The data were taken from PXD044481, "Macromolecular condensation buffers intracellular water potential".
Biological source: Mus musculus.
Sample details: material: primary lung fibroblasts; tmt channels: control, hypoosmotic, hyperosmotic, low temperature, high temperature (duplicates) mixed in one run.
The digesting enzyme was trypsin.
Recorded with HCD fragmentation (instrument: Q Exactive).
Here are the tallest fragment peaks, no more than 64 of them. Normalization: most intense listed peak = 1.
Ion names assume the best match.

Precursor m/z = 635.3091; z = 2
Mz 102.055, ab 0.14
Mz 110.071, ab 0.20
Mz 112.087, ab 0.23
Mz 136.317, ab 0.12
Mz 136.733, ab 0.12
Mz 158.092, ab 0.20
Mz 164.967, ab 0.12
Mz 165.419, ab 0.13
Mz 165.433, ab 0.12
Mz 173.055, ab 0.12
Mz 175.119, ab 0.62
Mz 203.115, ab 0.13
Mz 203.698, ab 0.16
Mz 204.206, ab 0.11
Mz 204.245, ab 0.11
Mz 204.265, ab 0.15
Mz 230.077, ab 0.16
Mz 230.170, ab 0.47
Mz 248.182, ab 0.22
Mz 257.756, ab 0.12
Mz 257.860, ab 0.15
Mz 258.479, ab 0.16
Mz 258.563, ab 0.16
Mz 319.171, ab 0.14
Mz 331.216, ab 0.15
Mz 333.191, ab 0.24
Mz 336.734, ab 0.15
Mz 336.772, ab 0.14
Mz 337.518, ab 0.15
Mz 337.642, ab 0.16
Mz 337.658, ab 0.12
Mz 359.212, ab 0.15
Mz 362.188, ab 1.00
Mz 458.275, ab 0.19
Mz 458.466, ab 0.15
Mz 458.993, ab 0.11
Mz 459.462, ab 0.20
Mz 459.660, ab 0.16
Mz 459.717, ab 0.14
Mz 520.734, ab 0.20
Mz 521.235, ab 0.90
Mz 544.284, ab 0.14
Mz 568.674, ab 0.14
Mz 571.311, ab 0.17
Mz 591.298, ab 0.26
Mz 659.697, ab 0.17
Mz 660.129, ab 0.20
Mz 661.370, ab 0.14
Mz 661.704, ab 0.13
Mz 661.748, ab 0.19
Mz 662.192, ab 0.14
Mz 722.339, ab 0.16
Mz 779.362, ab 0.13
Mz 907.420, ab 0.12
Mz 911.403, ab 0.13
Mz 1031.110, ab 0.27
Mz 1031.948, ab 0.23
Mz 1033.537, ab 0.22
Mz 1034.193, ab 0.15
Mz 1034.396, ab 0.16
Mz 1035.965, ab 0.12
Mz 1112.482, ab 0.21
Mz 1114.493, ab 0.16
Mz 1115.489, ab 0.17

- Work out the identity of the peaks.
    175.119 y1 +R
  911.403 y8
  359.212 b1 +[+229.1629]-E
  591.298 b3 +TM
  722.339 b4 +M
  779.362 b5 +G
  907.420 b6 +Q
  158.092 y1-NH3
  331.216 a1
  102.055 imm. E
  112.087 imm. R-NH3
  230.170 tag ion

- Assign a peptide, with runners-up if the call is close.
  1. [+229.1629]-ETMMGQTSR [0.98]